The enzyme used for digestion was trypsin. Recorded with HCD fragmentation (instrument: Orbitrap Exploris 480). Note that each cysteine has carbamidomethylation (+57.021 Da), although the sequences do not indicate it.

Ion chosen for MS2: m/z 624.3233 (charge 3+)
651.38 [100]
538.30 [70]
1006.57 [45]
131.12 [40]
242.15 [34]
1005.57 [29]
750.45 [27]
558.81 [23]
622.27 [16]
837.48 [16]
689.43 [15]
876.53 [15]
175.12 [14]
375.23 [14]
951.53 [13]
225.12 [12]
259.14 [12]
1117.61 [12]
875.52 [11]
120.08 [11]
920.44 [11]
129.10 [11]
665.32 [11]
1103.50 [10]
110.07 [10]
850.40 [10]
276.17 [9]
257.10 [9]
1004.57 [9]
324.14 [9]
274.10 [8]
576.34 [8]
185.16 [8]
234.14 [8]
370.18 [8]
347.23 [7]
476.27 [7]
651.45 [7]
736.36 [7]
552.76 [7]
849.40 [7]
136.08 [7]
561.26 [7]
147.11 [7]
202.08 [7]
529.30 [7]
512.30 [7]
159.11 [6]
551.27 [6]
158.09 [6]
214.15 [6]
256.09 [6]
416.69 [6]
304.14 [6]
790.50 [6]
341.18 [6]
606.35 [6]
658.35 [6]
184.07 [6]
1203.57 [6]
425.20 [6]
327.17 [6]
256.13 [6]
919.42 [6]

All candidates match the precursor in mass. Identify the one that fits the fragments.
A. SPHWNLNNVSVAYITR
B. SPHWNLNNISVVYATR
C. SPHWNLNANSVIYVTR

Selected: C, SPHWNLNANSVIYVTR.

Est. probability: 99%
Interpreted peaks: 110.07 [H immonium] | 136.08 [Y immonium] | 158.09 [y(1)-NH3] | 175.12 [y(1)] | 184.07 [int NS-H2O] | 202.08 [int NS] | 259.14 [y(2)-NH3] | 276.17 [y(2)] | 304.14 [b(3)-H2O] | 324.14 [int HW] | 375.23 [y(3)] | 416.69 [b(7)-NH3++] | 425.20 [b(7)++] | 476.27 [y(8)++] | 538.30 [y(4)] | 551.27 [int HWNL] | 561.26 [b(10)++] | 622.27 [b(5)] | 651.38 [y(5)] | 750.45 [y(6)] | 837.48 [y(7)] | 849.40 [b(7)] | 920.44 [b(8)] | 951.53 [y(8)] | 1103.50 [b(10)-H2O]